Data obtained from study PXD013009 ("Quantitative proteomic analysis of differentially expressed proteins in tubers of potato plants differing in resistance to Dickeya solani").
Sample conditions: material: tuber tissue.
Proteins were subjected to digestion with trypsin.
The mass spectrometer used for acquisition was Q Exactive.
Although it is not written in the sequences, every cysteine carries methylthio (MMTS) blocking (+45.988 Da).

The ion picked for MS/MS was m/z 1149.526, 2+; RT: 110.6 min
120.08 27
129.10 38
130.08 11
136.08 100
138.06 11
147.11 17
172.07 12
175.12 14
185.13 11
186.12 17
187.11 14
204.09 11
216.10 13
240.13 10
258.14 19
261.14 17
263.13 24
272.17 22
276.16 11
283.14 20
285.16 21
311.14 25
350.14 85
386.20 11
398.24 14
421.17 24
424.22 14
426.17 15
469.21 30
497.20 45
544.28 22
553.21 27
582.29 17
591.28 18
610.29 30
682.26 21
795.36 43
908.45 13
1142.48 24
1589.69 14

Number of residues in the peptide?
Residue count: 19.

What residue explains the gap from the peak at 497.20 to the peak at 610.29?
Measured gap 113.09 versus residue mass 113.08: a match to leucine or isoleucine (L/I).

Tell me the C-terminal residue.
Lysine (K).

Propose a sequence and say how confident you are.
1. ADYFLVGKDFPSYIECQEK [very strong, 99%]

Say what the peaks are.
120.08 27 Imm-F
129.10 38 n/a
130.08 11 n/a
136.08 100 Imm-Y
138.06 11 n/a
147.11 17 y1
172.07 12 n/a
175.12 14 n/a
185.13 11 n/a
186.12 17 n/a
187.11 14 n/a
204.09 11 n/a
216.10 13 n/a
240.13 10 n/a
258.14 19 n/a
261.14 17 n/a
263.13 24 n/a
272.17 22 n/a
276.16 11 y2
283.14 20 internal YF-CO
285.16 21 n/a
311.14 25 internal YF
350.14 85 b3
386.20 11 y3-H2O
398.24 14 n/a
421.17 24 n/a
424.22 14 internal YFL
426.17 15 internal DYF
469.21 30 a4
497.20 45 b4
544.28 22 n/a
553.21 27 y4
582.29 17 a5
591.28 18 n/a
610.29 30 b5
682.26 21 y5
795.36 43 y13^2
908.45 13 n/a
1142.48 24 y9
1589.69 14 y13

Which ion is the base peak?
The annotation at m/z 136.08 is Imm-Y, which stands for the immonium ion of tyrosine.

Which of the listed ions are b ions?
b3, b4 and b5.